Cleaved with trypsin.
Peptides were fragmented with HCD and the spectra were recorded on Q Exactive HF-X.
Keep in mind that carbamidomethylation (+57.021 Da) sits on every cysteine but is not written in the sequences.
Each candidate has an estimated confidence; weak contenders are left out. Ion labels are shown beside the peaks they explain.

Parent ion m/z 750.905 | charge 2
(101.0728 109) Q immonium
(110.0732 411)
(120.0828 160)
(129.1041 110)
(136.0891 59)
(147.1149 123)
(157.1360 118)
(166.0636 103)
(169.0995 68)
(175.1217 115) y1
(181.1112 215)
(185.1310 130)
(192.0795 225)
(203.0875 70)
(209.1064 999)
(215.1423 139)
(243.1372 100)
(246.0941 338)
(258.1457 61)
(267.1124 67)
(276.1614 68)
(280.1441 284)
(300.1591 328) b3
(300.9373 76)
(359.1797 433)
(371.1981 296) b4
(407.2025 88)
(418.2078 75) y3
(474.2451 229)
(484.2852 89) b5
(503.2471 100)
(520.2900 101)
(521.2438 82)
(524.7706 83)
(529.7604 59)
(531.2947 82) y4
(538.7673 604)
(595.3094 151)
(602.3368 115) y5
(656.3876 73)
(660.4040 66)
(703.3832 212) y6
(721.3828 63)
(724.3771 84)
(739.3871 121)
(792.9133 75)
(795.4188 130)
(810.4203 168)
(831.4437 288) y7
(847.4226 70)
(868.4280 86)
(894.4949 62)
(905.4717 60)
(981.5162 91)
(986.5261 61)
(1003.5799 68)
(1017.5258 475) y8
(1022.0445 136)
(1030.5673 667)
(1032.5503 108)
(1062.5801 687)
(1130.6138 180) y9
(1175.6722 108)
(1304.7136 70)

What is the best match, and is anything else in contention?
#1 ADLALWQTALNER 0.98

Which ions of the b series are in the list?
b3, b4 and b5.

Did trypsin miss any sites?
The peptide contains none.

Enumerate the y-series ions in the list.
y1, y3, y4, y5, y6, y7, y8 and y9.